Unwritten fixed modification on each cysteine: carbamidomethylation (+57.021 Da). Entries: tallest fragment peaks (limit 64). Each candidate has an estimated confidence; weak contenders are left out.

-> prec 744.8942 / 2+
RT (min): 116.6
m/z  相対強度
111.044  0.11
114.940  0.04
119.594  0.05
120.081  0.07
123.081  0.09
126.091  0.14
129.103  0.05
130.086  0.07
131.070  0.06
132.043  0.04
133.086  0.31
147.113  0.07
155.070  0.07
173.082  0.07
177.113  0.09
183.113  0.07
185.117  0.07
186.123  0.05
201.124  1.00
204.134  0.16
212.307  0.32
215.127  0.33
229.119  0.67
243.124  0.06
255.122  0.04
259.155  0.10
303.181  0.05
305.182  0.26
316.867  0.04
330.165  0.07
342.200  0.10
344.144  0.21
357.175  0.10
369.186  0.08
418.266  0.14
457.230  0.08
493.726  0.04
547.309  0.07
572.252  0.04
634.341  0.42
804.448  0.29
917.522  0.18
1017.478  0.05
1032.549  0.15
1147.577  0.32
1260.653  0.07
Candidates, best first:
1. DLLDDLK[+42.0106]SELTGK: 0.99
Modifications: acetylation on K7; Formula: C64H109N15O25; Mass error: +1.3 ppm; Backbone bonds with an ion: 11 of 12; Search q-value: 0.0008; Protein: Annexin A5 (ANXA5, P08758); Protein positions: 64-76; Taxon: Homo sapiens; Stretches of unproven order: D1-L2
Interpreted peaks:
201.124 → a2
229.119 → b2
634.341 → y6
1147.577 → y10
804.448 → y7
305.182 → y3
344.144 → LDD internal
917.522 → y8
204.134 → y2
1032.549 → y9
126.091 → imm(K(ac)-17)
418.266 → y4
342.200 → b3
457.230 → b4
147.113 → y1
1260.653 → y11
547.309 → y5
130.086 → y1-17
330.165 → SEL internal
186.123 → y2-18
129.103 → y1-18
572.252 → b5

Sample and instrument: The sample was obtained from Homo sapiens. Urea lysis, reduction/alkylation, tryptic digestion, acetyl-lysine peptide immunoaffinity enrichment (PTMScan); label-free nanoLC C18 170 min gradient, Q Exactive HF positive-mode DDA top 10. The sample: strain: SGBS; material: differentiating adipocytes (cells); treatment: adipogenic differentiation; extract: acetyl-lysine immunoaffinity enriched peptides. The proteins were cleaved with trypsin. Recorded on Q Exactive HF.